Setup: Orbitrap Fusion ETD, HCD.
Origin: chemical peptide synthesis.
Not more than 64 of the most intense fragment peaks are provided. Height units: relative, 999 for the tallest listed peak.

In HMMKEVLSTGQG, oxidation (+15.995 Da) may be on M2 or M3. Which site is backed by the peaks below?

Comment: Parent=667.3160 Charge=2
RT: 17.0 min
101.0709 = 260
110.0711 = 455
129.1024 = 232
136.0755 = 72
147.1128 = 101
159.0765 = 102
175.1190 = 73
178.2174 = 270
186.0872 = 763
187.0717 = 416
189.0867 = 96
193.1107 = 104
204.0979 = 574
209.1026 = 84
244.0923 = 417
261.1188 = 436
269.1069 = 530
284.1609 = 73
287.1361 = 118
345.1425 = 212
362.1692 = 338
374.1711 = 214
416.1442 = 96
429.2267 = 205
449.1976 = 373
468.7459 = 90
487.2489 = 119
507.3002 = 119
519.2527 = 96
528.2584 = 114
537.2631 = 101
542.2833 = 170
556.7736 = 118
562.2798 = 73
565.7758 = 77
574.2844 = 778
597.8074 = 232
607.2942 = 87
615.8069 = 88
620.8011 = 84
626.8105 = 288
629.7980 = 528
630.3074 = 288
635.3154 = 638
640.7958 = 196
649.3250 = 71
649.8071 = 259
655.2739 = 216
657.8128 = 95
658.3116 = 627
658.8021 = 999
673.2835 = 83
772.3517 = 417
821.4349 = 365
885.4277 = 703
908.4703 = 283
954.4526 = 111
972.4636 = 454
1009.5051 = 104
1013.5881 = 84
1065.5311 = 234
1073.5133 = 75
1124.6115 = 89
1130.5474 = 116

Putting the modification on M3 matches b2 at 269.1069 and y10 at 1065.5311; putting it on M2 does not. The site is M3, and the peptide is written HMM[Oxidation]KEVLSTGQG.

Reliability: very high
Peak annotations: 658.8021 parent-NH3++, 186.0872 y2-H2O, 885.4277 b7, 635.3154 parent-CH4SO++, 658.3116 parent-H2O++, 204.0979 y2, 269.1069 b2, 629.7980 b11++, 110.0711 H immonium, 972.4636 b8, 261.1188 y3, 772.3517 b6, 244.0923 y3-NH3, 187.0717 y2-NH3, 449.1976 y5, 821.4349 b7-CH4SO, 362.1692 y4, 630.3074 b11++ M+1, 908.4703 b8-CH4SO, 101.0709 Q immonium, 1065.5311 y10, 655.2739 b5-H2O, 374.1711 internal STGQ, 345.1425 y4-NH3, 287.1361 internal TGQ, 556.7736 b10-H2O++, 1130.5474 b10, 528.2584 b9-H2O++, 954.4526 b8-H2O, 1009.5051 b9-CH4SO, 159.0765 internal TG, 537.2631 b9++, 416.1442 b3, 189.0867 internal ST, 620.8011 b11-H2O++, 673.2835 b5, 565.7758 b10++, 1073.5133 b9, 562.2798 y6